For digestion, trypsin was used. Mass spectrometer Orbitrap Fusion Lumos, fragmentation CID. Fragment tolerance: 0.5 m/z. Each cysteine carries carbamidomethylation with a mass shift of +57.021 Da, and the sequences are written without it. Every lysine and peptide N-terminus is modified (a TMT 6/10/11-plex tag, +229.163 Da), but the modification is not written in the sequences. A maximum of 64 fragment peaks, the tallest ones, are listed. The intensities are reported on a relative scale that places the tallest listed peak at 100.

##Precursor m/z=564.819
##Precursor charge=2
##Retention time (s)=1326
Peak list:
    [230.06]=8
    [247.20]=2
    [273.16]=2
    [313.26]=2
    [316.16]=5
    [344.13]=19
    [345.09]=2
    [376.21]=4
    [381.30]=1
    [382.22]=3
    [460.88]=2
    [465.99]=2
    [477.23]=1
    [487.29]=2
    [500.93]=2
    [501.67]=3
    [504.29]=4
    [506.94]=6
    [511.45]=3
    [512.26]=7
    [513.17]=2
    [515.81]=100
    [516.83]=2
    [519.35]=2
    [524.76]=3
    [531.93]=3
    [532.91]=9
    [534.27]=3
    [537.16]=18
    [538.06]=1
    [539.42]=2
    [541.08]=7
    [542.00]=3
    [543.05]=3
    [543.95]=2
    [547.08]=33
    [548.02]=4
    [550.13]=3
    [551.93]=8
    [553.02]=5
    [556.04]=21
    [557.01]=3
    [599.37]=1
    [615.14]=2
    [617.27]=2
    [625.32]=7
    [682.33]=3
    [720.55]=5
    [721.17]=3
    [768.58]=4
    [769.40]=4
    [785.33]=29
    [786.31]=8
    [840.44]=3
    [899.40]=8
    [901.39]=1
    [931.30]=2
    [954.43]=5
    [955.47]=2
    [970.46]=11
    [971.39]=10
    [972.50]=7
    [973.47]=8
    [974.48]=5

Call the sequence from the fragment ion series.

The neutral mass of the precursor (m/z 564.819, 2+) is 1127.623 Da.

y series read C-terminus first; origin at water plus a proton (19.018):
y ion 504.29: +485.27 = possibly K(+229.16) + Q
y ion 617.27: +112.98 = L/I
y ion 785.33: +168.06 = possibly A + P
Mass difference, last y ion to MH+: 343.30 = N with the terminal +229.16

b ladder (N-terminus first), start = proton (1.007):
b1 344.13: +343.12 = N with the terminal +229.16
b3 512.26: +168.13 = possibly A + P
b4 625.32: +113.06 = L/I
b5 682.33: +57.01 = G
b6 769.40: +87.07 = S
b7 840.44: +71.04 = A
b8 954.43: +113.99 = N
Delta (MH+ - H2O - last b): 156.19 = R

The steps fix N<gap 168.13>LGSANR, where a mass stands for residues that they leave open. L stands for leucine or isoleucine, which have the same mass.

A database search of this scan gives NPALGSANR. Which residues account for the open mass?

168.13 = PA (calculated 168.090)
Its calculated mass is 1127.625 Da, and the precursor gives 1127.623.

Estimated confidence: 0.99
Assignments:
504.29: y5
617.27: y6
785.33: y8
344.13: b1
512.26: b3
625.32: b4
682.33: b5
769.40: b6
840.44: b7
954.43: b8
316.16: a1
556.04: parent-H2O(2+)
513.17: b3 M+1
786.31: y8 M+1
955.47: b8 M+1